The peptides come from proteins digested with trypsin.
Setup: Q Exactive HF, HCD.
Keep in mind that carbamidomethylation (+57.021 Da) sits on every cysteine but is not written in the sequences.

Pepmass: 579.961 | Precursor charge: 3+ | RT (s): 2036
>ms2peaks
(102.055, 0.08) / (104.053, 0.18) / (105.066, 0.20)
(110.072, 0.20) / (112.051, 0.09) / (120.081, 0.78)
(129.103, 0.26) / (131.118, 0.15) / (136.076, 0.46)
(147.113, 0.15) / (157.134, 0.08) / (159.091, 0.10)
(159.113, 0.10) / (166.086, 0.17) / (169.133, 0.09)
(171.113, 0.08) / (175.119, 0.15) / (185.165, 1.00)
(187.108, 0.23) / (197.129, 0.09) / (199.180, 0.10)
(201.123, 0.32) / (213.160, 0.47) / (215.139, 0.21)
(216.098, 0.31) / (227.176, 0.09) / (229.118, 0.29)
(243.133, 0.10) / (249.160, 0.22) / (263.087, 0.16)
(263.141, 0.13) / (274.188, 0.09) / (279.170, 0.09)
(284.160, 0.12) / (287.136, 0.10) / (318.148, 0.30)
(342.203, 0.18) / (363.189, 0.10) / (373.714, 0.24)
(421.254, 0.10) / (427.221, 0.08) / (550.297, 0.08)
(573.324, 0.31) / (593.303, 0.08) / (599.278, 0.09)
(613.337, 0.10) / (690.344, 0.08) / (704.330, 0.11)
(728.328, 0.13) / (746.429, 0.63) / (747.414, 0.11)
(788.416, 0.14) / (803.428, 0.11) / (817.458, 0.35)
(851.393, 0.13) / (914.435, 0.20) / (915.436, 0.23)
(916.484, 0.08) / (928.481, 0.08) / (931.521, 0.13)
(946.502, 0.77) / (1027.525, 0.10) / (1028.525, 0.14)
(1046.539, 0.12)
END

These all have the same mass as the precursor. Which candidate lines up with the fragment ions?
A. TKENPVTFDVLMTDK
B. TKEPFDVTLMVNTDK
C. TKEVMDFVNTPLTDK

Answer: C (TKEVMDFVNTPLTDK). Series b and y, matched ions: 3 for A, 3 for B and 7 for C.

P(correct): 99%
Peak assignments: 102.055: imm(E); 104.053: imm(M); 120.081: imm(F); 129.103: y1-H2O; 147.113: y1; 363.189: y3; 573.324: y5; 690.344: y12²⁺; 704.330: b6; 788.416: y7; 851.393: b7